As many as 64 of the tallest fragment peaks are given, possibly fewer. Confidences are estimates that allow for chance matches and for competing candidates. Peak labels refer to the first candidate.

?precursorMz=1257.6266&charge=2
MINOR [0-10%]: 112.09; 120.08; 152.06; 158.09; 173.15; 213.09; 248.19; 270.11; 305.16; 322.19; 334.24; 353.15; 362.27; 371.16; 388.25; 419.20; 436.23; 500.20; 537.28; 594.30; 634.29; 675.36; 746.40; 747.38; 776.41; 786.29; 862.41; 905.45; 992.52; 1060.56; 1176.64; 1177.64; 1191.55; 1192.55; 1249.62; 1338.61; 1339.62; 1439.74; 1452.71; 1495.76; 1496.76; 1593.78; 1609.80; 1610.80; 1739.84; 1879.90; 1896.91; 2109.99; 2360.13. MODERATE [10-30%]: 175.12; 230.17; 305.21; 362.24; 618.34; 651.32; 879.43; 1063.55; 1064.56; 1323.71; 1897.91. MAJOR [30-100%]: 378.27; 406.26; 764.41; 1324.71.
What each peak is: 175.12: y1 | 322.19: y2 | 436.23: y3 | 537.28: y4 | 594.30: y5 | 651.32: y6 | 764.41: y7 | 879.43: y8 | 992.52: y9 | 1063.55: y10 | 1176.64: y11 | 1323.71: y12 | 1495.76: y14 | 1609.80: y15 | 1896.91: y18 | 406.26: b1 | 618.34: b3 | 675.36: b4 | 776.41: b5 | 905.45: b6 | 1191.55: b9 | 1338.61: b10 | 158.09: y1-17 | 305.16: y2-17 | 419.20: y3-17 | 634.29: y6-17 | 746.40: y7-18 | 747.38: y7-17 | 862.41: y8-17 | 378.27: a1 | 213.09: internal-PD | 270.11: internal-PDG | 371.16: internal-PDGT | 500.20: internal-PDGTE | 112.09: R-17 immonium | 120.08: F immonium | 305.21: intact tag | 1064.56: y10 M+1 | 1177.64: y11 M+1 | 1192.55: b9 M+1 | 1339.62: b10 M+1
Proposed peptide: [+304.2071]-TPDGTENGDFLALDLGGTNFR (0.99)
Theoretical neutral mass: 2513.2359 Da | Precursor mass error: +1.1 ppm | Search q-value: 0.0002 | Source protein: Hexokinase-1 (HK1, P19367) | Species: Homo sapiens | Measured neutral mass: 2513.239 Da | Residues the ladder does not order: P2-D3, G8-D9

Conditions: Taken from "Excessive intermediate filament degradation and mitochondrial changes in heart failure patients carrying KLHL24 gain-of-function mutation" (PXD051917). The sample under study is from Homo sapiens. The sample was digested using trypsin. Acquisition: HCD on Orbitrap Exploris 480.